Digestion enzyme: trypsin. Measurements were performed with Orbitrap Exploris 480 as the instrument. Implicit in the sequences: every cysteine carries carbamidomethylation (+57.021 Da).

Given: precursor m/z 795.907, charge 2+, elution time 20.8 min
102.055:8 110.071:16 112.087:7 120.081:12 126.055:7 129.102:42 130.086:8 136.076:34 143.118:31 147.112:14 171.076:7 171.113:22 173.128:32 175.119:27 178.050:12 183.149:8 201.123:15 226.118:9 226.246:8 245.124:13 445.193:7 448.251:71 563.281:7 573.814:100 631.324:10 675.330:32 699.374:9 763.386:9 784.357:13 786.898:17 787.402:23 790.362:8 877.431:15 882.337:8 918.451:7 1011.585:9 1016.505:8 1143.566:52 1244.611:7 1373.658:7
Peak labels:
175.12 y1
448.25 y4
563.28 y5
763.39 y7
877.43 y8
573.81 y10++
631.32 y11++
201.12 b2
445.19 b4
1143.57 b10
245.12 y2-NH3
1016.51 y9-NH3
1244.61 y11-NH3
1373.66 y12-NH3
173.13 a2
786.90 precursor-H2O++
787.40 precursor-NH3++
102.06 E immonium
112.09 R-NH3 immonium
Leading candidate: SIEDLRNTVDSVSR
Reliability: near certain
Modifications: none | Chemical formula: C64H111N21O26 | Calculated monoisotopic mass: 1589.8009 Da | Intensity explained: 58% | Cleavages seen: 8 of 13 | Precursor neutral mass: 1589.799 Da | Order taken from the database: S1-I2, L5-R6, T8-V9, S11-S13